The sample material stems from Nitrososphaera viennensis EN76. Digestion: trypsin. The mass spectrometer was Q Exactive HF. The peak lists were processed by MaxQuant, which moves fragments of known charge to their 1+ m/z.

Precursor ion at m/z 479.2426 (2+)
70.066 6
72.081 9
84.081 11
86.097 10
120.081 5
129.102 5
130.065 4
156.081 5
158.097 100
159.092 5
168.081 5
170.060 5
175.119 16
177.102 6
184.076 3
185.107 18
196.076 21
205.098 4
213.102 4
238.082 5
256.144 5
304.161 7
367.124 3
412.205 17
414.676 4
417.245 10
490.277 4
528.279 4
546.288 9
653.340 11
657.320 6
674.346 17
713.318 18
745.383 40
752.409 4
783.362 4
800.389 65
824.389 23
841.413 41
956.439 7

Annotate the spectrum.
y1 175.119 | y2 304.161 | y3 417.245 | y4 546.288 | y5 674.346 | y6 745.383 | b1 213.102 | b6 783.362 | y4-H2O 528.279 | y5-NH3 657.320 | a1 185.107 | a2 256.144 | Imm-L/I 86.097 | Imm-W 159.092

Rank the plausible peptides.
[Delta:H(2)C(2)]-WAQELER
Confidence: fairly confident, 90%

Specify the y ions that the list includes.
y1, y2, y3, y4, y5 and y6.

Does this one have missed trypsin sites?
None present.